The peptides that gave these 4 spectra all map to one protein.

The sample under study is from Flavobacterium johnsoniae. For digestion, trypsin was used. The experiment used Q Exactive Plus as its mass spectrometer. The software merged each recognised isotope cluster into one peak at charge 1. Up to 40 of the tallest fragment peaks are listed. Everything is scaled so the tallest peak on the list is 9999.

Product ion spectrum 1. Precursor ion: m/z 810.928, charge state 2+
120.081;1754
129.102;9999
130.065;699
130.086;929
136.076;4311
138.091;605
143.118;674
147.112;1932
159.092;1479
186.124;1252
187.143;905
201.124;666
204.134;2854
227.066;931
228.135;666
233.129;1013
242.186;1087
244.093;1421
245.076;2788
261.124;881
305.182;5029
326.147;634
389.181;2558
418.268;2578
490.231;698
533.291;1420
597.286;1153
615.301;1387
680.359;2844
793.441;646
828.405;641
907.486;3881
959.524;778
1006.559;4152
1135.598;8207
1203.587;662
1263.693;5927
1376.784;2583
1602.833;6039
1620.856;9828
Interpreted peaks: 147.112 y1 +K; 204.134 y2 +G; 305.182 y3 +T; 418.268 y4 +I; 533.291 y5 +D; 680.359 y6 +F; 793.441 y7 +I; 907.486 y8 +N; 1006.559 y9 +V; 1135.598 y10 +E; 1263.693 y11 +K; 1376.784 y12 +I; 245.076 b2 +EN(deam); 615.301 b5 +IKE; 828.405 b7 +VN; 1203.587 b10 +IFD; 129.102 y1-H2O; 130.086 y1-NH3; 186.124 y2-H2O; 227.066 b2-H2O; 597.286 b5-H2O; 1620.856 parent; 228.135 internal-NI; 242.186 internal-IK; 490.231 internal-NIFD; 120.081 imm. F
Peptide candidates:
1) EN(deam)IKEVNIFDITGK (strong, 95%)

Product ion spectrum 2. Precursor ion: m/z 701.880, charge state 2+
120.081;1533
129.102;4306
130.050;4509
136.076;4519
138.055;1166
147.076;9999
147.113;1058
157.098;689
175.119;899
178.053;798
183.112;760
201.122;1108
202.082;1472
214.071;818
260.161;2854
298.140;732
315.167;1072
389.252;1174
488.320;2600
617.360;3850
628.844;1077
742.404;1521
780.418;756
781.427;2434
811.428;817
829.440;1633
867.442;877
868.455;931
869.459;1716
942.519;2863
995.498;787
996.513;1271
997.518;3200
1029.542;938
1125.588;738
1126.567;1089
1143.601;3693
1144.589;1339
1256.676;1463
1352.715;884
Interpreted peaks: 147.076 y1 +Q; 260.161 y2 +L; 315.167 b6++; 742.404 b7 +L; 829.440 b8 +S; 942.519 b9 +I; 1029.542 b10 +S; 1143.601 b11 +N; 1256.676 b12 +L; 628.844 b12++; 130.050 y1-NH3; 811.428 b8-H2O; 1125.588 b11-H2O; 1126.567 b11-NH3; 129.102 internal-VG-CO; 157.098 internal-VG; 183.112 internal-LS-H2O; 201.122 internal-LS; 202.082 internal-SN
Peptide candidates:
1) KVGNTELSISNLQ (very strong, 99%)

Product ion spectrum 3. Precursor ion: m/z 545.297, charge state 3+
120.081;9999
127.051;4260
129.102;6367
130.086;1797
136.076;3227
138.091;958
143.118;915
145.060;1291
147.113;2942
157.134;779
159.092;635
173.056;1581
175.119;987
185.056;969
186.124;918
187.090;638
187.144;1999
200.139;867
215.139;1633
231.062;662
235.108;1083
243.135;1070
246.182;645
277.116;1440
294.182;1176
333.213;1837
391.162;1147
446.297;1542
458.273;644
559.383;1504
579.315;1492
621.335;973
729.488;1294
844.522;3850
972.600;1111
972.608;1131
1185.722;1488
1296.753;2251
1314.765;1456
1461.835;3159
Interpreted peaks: 147.113 y1 +K; 246.182 y2 +V; 333.213 y3 +S; 446.297 y4 +I; 559.383 y5 +L; 729.488 y7 +GL; 844.522 y8 +D; 972.608 y9 +K; 1185.722 y11 +NV; 1314.765 y12 +E; 1461.835 y13 +F; 173.056 b2 +GD; 129.102 y1-H2O; 130.086 y1-NH3; 215.139 y4-NH3++; 1296.753 y12-H2O; 145.060 a2; 277.116 internal-FE; 391.162 internal-FEN; 120.081 imm. F
Peptide candidates:
1) GDFENVKDGLLISVK (very strong, 99%)

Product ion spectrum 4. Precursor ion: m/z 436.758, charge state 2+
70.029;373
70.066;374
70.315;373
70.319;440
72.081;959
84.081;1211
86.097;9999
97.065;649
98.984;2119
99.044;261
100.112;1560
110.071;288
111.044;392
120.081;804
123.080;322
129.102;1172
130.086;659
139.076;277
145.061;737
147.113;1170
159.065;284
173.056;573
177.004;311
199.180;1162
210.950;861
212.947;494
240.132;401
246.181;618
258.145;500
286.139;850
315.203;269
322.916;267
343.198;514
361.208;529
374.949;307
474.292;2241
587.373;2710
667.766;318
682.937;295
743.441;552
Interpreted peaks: 147.113 y1 +K; 246.181 y2 +V; 361.208 y3 +S(fo); 474.292 y4 +I; 587.373 y5 +L; 173.056 b2 +DG; 286.139 b3 +L; 129.102 y1-H2O; 130.086 y1-NH3; 343.198 y3-H2O; 145.061 a2; 258.145 a3; 72.081 imm. V; 84.081 imm. K-NH3; 86.097 imm. L/I
Peptide candidates:
1) DGLLIS(fo)VK (strong, 90%)

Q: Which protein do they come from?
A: T9SS sorting signal type C domain-containing protein (SAMN05444388_1341, A0A1M5WDX0).

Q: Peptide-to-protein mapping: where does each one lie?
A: GDFENVKDGLLISVK (380-394), DGLLISVK (387-394), ENIKEVNIFDITGK (405-418), KVGNTELSISNLQ (425-437).

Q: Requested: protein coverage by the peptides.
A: A total of 42 of 458 residues (9%).